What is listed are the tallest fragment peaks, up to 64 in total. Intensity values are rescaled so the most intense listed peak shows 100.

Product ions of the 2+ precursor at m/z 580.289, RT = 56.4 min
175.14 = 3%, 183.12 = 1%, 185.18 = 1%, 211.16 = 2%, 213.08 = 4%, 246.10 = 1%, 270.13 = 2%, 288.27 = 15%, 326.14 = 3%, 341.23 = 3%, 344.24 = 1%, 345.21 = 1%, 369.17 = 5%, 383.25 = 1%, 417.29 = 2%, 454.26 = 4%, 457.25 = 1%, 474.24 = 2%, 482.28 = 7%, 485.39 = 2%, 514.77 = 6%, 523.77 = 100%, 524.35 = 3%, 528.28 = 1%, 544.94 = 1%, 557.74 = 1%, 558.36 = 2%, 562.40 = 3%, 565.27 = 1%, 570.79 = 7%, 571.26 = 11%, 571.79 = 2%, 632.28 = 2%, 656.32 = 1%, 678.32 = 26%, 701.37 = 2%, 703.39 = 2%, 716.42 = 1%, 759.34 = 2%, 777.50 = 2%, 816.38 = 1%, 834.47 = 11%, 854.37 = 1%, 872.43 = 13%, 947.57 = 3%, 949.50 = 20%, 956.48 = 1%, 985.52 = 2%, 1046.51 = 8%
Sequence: IPDGVTC[Carbamidomethyl]EIR
Certainty: confident, 99%
Other possibilities: none close
Mods: carbamidomethylation on C7; Chemical formula: C48H82N14O17S; Share of listed intensity explained: 78%; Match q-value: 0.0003; Species: Prymnesium parvum
Identified fragments: 175.14 -> y1 | 270.13 -> y2-H2O | 288.27 -> y2 | 326.14 -> b3 | 417.29 -> y3 | 454.26 -> a5 | 482.28 -> b5 | 514.77 -> y9-H2O(2+) | 523.77 -> y9(2+) | 571.26 -> parent-H2O(2+) | 678.32 -> y5 | 834.47 -> y7 | 872.43 -> b8 | 949.50 -> y8 | 985.52 -> b9 | 1046.51 -> y9

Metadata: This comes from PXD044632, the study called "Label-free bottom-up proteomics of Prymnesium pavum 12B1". Sample source (organism): Prymnesium parvum. Experimental condition: strain: 12B1; material: lyophilized cell pellet; extract: tryptic peptides (urea/SDS lysate). The proteins underwent trypsin digestion. Fragmentation was carried out by CID, with Orbitrap Fusion as the instrument. Fragment m/z values are accurate only to about 0.5.